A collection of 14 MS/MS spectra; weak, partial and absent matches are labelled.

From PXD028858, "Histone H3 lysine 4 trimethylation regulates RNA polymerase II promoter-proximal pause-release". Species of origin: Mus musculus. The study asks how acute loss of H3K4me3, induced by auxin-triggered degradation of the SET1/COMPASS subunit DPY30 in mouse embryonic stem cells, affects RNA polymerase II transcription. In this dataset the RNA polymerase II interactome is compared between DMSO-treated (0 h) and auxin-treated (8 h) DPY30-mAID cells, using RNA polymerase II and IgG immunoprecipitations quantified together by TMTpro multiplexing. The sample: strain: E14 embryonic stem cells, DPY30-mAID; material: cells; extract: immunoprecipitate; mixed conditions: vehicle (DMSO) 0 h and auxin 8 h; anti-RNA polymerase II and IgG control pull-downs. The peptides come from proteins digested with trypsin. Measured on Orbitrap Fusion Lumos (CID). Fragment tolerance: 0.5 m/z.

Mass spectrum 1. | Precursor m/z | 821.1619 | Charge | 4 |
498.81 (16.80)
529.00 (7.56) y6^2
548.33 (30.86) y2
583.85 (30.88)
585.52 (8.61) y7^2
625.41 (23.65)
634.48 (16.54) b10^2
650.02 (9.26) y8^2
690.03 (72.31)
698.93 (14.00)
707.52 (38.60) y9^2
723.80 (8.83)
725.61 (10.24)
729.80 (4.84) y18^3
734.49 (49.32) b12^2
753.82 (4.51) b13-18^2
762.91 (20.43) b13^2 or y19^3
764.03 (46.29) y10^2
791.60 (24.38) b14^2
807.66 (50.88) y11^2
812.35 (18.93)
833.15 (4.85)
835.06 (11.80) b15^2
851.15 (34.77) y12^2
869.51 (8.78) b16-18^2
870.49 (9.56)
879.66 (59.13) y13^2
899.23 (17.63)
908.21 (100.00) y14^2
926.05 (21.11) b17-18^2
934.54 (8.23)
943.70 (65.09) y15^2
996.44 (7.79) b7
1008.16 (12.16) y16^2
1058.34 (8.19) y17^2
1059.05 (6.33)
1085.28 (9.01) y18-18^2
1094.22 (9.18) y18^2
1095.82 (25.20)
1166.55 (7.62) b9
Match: [+304.2071]-STSSEEAVATEAGGSSLDELQENHPK[+304.2071]
Est. probability: 99%
Monoisotopic mass: 3280.6192 Da; Neutral mass: 3280.618 Da

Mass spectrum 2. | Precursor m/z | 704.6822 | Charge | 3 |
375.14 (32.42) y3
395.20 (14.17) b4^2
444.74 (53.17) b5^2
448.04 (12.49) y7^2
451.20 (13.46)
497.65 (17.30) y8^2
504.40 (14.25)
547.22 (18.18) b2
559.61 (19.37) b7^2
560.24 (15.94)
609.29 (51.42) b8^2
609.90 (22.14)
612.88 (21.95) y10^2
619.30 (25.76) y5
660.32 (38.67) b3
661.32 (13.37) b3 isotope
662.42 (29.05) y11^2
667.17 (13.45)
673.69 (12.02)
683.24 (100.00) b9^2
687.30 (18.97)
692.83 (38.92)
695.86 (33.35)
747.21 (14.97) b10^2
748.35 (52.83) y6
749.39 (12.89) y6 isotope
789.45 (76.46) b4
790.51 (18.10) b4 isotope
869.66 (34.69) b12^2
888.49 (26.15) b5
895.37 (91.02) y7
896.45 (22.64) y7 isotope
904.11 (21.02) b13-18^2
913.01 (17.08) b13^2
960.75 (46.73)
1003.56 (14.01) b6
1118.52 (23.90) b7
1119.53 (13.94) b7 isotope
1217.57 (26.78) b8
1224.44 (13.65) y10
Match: [+304.2071]-ELIEVDDVM[+15.9949]EDESLR
Est. probability: 99%
Monoisotopic mass: 2111.0265 Da; Neutral mass: 2111.025 Da

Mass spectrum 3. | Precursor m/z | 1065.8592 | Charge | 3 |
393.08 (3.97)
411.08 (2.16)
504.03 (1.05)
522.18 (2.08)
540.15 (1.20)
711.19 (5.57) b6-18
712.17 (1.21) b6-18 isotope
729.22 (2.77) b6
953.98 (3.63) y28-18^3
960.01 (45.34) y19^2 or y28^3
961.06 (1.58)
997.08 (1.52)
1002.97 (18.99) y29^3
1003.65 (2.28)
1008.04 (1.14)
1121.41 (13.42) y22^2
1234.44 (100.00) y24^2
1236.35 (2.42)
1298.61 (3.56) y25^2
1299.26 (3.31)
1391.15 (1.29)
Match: [+42.0106]-M[+15.9949]EPPSEPEPEPQPLAEASAAAPLRAPEVAR
Est. probability: 60%
Close rivals: other (40%)
Neutral mass: 3194.556 Da

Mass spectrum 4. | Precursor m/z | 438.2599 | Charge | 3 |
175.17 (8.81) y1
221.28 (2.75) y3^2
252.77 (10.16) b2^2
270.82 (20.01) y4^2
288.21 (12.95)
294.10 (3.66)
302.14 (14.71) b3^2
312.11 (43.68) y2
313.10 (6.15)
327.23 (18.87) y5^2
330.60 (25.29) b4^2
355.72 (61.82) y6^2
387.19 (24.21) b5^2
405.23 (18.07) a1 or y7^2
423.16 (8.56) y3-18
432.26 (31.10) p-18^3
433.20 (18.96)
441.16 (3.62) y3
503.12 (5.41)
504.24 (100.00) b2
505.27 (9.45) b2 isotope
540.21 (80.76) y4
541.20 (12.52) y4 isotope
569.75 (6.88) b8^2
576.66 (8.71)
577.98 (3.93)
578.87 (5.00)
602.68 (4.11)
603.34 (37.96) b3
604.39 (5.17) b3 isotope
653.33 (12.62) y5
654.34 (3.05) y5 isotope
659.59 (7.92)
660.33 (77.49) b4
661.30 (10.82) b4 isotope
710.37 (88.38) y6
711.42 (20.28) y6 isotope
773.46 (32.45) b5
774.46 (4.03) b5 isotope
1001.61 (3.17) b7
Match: [+304.2071]-QAVGLVEHR
Est. probability: 99%
Monoisotopic mass: 1311.7584 Da; Neutral mass: 1311.758 Da

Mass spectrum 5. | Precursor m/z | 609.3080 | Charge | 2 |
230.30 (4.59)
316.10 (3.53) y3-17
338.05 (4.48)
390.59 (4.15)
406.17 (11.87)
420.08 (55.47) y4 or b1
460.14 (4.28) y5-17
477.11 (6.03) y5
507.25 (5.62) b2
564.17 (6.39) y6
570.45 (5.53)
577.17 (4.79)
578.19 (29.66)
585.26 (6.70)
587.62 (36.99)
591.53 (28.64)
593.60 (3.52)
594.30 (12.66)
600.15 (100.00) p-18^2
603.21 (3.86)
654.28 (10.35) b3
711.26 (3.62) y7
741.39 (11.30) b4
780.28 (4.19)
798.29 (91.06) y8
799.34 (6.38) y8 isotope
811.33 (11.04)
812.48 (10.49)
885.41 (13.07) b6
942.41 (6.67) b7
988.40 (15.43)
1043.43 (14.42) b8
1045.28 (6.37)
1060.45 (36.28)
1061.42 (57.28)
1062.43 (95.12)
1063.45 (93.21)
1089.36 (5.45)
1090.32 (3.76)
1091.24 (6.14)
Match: [+304.2071]-DSFSGSGTR
Est. probability: 99%
Monoisotopic mass: 1216.6009 Da; Neutral mass: 1216.601 Da

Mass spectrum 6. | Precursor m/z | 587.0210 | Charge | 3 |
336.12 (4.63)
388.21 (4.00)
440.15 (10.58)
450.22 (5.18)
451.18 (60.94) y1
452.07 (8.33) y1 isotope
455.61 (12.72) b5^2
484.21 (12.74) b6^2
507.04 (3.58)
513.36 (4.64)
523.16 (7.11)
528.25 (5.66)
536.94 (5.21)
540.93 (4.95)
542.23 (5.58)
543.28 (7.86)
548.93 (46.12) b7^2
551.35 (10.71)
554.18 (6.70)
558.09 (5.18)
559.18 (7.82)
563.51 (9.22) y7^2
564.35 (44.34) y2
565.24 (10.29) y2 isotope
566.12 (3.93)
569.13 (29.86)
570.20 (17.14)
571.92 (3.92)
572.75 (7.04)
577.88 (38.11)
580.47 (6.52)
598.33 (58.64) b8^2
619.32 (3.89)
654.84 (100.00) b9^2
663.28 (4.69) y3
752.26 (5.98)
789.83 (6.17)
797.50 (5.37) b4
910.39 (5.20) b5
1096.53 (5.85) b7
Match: [+304.2071]-SLEYLGEVLK[+304.2071]
Est. probability: 99%
Monoisotopic mass: 1758.0424 Da; Neutral mass: 1758.041 Da

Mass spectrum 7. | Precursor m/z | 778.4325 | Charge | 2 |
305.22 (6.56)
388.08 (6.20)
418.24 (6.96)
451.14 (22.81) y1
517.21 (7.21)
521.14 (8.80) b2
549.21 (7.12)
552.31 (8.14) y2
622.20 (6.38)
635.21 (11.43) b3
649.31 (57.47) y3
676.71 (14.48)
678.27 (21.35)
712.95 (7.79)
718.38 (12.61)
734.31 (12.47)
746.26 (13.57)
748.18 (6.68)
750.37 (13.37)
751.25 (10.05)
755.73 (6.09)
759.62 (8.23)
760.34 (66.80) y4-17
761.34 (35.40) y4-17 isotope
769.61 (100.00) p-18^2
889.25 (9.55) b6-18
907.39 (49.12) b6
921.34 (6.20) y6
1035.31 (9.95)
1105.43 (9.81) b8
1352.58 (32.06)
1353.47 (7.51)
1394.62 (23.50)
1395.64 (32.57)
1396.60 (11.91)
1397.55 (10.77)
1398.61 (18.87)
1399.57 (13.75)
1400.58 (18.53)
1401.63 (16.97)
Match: [+304.2071]-SENGSQPTK[+304.2071]
Est. probability: 98%
Monoisotopic mass: 1554.8499 Da; Neutral mass: 1554.850 Da

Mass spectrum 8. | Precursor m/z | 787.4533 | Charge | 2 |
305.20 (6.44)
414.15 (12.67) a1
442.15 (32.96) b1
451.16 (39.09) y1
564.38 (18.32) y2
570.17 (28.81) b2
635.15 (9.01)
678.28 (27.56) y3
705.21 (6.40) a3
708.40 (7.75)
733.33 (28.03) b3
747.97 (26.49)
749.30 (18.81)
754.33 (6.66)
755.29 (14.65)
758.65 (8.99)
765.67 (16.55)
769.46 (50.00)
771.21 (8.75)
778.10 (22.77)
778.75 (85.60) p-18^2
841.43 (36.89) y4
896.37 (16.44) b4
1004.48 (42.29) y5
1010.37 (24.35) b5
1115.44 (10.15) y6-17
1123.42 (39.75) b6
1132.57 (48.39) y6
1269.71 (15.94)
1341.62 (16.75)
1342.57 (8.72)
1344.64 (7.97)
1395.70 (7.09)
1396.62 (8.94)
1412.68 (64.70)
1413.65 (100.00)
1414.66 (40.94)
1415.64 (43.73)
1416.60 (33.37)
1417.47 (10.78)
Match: [+304.2071]-HQYYNLK[+304.2071]
Est. probability: 99%
Monoisotopic mass: 1572.8910 Da; Neutral mass: 1572.892 Da

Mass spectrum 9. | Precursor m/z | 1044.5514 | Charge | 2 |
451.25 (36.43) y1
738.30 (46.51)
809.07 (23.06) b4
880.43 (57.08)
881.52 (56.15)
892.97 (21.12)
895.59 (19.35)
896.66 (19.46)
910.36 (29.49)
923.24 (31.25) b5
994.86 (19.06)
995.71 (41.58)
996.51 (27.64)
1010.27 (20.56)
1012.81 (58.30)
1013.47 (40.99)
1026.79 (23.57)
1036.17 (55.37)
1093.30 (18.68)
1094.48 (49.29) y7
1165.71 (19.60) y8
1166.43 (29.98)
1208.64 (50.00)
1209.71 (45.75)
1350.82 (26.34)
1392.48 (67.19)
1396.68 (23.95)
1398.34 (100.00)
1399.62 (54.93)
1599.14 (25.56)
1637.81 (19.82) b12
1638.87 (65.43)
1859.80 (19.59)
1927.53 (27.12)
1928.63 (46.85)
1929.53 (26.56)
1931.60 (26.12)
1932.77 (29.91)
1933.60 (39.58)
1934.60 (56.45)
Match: [+304.2071]-FQDNNAEGDRVSK[+304.2071]
Est. probability: 90%
Monoisotopic mass: 2087.0893 Da; Neutral mass: 2087.088 Da

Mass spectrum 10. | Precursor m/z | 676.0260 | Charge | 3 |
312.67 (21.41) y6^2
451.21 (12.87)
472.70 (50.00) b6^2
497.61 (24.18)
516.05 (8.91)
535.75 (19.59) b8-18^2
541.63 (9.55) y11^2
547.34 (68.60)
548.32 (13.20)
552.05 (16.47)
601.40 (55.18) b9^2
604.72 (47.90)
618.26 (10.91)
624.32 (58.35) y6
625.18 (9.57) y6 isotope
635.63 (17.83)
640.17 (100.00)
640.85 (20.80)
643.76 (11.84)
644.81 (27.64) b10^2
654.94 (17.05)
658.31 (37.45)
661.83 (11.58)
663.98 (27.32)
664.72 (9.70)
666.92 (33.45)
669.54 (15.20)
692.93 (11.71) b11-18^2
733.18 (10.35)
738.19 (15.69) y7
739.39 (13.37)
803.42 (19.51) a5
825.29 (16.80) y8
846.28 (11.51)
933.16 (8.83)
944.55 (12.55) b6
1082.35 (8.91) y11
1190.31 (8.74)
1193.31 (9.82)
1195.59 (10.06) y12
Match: [+304.2071]-NSPNNISGISNPPGTPR
Est. probability: 90%
Monoisotopic mass: 2025.0564 Da; Neutral mass: 2025.056 Da

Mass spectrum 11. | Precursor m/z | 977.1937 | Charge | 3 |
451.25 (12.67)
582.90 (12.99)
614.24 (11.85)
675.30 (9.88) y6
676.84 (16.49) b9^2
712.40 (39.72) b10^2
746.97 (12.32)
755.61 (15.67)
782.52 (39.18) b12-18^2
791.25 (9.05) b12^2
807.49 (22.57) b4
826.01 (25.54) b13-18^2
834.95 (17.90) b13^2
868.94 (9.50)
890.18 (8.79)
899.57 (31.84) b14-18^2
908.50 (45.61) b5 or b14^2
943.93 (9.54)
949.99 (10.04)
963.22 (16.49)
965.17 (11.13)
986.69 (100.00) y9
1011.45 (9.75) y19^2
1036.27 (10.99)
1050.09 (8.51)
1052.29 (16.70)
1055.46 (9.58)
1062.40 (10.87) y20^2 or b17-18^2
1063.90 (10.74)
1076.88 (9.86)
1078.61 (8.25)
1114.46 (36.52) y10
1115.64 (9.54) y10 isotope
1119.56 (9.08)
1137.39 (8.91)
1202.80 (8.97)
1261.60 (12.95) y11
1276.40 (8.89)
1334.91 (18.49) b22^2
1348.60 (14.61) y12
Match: [+304.2071]-LLYITPEM[+15.9949]AASASFQPTLNSLVSR
Est. probability: 90%
Monoisotopic mass: 2928.5591 Da; Neutral mass: 2928.559 Da

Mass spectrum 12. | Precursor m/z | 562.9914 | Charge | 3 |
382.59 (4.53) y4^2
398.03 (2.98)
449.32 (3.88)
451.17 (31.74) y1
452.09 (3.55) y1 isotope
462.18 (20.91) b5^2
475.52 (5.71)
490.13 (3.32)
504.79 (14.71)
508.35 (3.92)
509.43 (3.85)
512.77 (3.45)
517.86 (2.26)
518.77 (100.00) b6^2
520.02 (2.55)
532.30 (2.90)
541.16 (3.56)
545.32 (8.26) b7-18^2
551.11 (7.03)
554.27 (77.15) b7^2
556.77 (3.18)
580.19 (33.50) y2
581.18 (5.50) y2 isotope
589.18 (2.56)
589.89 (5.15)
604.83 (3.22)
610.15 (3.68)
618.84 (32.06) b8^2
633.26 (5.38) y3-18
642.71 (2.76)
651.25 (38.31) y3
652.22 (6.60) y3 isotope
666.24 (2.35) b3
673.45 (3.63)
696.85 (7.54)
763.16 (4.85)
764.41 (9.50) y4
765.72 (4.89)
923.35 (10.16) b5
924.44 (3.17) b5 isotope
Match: [+304.2071]-LTM[+15.9949]EQIAEK[+304.2071]
Est. probability: 99%
Monoisotopic mass: 1685.9519 Da; Neutral mass: 1685.952 Da

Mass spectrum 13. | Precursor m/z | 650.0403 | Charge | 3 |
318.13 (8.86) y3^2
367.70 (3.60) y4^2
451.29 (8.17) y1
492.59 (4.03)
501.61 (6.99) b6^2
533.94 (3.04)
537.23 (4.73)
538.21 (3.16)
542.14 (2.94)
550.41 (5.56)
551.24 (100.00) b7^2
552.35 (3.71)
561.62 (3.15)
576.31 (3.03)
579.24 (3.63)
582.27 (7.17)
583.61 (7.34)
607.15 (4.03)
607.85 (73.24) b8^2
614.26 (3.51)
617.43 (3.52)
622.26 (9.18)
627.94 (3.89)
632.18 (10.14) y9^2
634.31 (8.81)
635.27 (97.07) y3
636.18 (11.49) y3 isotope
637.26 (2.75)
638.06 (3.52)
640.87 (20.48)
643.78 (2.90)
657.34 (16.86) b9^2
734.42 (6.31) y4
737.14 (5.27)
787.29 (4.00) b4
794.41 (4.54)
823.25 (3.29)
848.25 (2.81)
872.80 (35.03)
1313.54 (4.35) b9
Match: [+304.2071]-YM[+15.9949]ATSQVLVPSK[+304.2071]
Est. probability: 99%
Monoisotopic mass: 1947.0996 Da; Neutral mass: 1947.099 Da

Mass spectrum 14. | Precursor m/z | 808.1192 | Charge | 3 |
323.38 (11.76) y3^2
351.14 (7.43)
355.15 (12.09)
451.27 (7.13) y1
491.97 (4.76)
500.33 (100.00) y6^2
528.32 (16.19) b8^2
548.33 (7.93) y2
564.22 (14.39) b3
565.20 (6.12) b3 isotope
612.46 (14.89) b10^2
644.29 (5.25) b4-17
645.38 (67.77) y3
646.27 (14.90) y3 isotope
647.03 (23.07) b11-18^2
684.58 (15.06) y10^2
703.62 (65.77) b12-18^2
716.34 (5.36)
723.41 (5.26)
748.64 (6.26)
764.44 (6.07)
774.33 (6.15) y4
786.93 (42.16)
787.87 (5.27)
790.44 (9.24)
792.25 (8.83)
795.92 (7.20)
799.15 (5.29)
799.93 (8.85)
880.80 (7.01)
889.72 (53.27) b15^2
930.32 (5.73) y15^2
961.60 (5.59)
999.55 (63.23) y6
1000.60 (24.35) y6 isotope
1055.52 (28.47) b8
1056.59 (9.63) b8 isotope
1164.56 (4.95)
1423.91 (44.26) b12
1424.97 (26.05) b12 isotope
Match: [+304.2071]-SATPPPAEPASLPQEPPK[+304.2071]
Est. probability: 90%
Monoisotopic mass: 2421.3401 Da; Neutral mass: 2421.336 Da